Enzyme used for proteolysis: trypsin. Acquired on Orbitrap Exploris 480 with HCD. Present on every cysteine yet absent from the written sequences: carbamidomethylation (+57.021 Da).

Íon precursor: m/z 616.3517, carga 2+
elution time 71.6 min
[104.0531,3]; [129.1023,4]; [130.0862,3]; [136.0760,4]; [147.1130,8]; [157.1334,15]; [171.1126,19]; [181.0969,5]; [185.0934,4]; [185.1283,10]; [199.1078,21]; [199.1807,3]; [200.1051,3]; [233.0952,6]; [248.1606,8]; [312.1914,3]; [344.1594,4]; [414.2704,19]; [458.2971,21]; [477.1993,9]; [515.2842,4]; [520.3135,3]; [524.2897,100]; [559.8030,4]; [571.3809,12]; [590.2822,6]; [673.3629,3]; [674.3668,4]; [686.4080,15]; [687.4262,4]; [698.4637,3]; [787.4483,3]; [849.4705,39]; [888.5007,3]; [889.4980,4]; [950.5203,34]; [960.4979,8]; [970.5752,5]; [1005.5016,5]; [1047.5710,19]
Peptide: LAPTYDLPLTK
Conf.: 99%
Mods: none; Formula: C58H94N12O17; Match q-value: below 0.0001; Neutral mass: 1230.689 Da
Peak identities:
147.11 y1+
248.16 y2+
458.30 y4+
571.38 y5+
686.41 y6+
849.47 y7+
950.52 y8+
1047.57 y9+
524.29 y9++
559.80 y10++
185.13 b2+
129.10 y1-H2O+
130.09 y1-NH3+
515.28 y9-H2O++
157.13 a2+
171.11 internal-PT-CO
181.10 internal-PT-H2O
199.11 internal-PT
312.19 internal-PLT
477.20 internal-PTYD
590.28 internal-PTYDL
136.08 immonium Y